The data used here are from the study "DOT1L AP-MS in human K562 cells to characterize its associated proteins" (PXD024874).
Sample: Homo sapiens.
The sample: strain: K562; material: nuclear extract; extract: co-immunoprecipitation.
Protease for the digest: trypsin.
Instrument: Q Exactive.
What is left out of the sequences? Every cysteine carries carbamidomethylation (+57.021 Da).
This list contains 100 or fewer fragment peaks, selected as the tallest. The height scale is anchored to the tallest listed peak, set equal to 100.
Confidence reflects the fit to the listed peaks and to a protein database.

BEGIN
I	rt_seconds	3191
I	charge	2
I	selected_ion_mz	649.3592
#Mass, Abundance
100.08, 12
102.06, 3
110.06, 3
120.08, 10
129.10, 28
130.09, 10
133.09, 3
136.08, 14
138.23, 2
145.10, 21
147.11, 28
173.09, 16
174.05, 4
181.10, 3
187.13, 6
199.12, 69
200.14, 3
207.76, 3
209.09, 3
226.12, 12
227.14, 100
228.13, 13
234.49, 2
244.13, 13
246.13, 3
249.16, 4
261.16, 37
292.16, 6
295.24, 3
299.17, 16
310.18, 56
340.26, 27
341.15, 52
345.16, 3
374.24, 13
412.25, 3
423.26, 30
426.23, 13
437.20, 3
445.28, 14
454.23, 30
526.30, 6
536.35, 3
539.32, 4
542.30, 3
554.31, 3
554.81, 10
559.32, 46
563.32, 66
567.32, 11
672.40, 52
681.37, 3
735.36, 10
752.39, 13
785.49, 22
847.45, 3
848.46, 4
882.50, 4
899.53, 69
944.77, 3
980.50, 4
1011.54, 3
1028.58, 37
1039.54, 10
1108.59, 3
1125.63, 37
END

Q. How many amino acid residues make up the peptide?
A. Peptide length = 12 residues.

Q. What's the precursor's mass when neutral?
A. The value is 1296.704 Da, the product of (m/z − 1.00728) and 2.

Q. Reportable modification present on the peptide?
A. Modifications to report: none.

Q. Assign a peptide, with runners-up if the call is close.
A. {"ATPENLINALNK": "near certain, 99%"}

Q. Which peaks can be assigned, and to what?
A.
899.53,y(8)
563.32,y(10)++
672.40,y(6)
559.32,y(5)
1028.58,y(9)
1125.63,y(10)
261.16,y(2)
454.23,PENL internal
129.10,y(1)-H2O
147.11,y(1)
785.49,y(7)
145.10,a(2)
173.09,b(2)
299.17,INA internal
445.28,y(4)
244.13,y(2)-NH3
374.24,y(3)
567.32,PENLI internal
554.81,y(10)-NH3++
130.09,y(1)-NH3
882.50,y(8)-NH3
1011.54,y(9)-NH3
412.25,LINA internal
554.31,y(10)-H2O++
542.30,y(5)-NH3
102.06,imm(E)

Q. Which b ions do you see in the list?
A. b2.